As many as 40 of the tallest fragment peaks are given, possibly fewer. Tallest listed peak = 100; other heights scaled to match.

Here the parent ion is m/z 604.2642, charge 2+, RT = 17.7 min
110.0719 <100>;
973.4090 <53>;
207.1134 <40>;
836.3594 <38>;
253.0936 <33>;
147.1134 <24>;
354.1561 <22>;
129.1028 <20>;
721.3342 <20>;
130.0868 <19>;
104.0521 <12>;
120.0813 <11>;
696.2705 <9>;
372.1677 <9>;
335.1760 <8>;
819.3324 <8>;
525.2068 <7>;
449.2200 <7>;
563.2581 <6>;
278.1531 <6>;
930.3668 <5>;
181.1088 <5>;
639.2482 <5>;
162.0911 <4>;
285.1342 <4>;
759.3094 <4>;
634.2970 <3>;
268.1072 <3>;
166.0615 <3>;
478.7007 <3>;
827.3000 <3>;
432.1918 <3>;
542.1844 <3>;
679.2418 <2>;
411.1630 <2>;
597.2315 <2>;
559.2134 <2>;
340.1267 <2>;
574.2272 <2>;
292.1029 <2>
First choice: SFHDSANNGMK
Match confidence: near certain, 99%
Lower-ranked matches: nothing close
PTMs: none; Chemical formula: C49H74N16O18S; Error: +4.2 ppm; From protein: ABC transporter substrate-binding protein PnrA-like domain-containing protein (HMPREF9195_01189, A0AA87NRV4); Precursor neutral mass: 1206.514 Da; Residues the ladder does not order: S1-F2
What each peak is:
- immonium M, 104.05
- immonium H, 110.07
- immonium F, 120.08
- y1-H2O, 129.10
- y1-NH3, 130.09
- y1, 147.11
- a2, 207.11
- internal HD, 253.09
- y2, 278.15
- internal FH, 285.13
- y3, 335.18
- internal HDS, 340.13
- b3-H2O, 354.16
- b3, 372.17
- internal HDSA, 411.16
- y4-NH3, 432.19
- y4, 449.22
- y9-NH3²⁺, 478.70
- y5, 563.26
- b5, 574.23
- y6, 634.30
- y7, 721.33
- b7, 759.31
- y8-NH3, 819.33
- y8, 836.36
- b9, 930.37
- y9, 973.41

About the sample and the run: Experimental condition: organism: Treponema sp. T19; material: cell pellet. Proteins were subjected to digestion with trypsin. MS instrument: Q Exactive.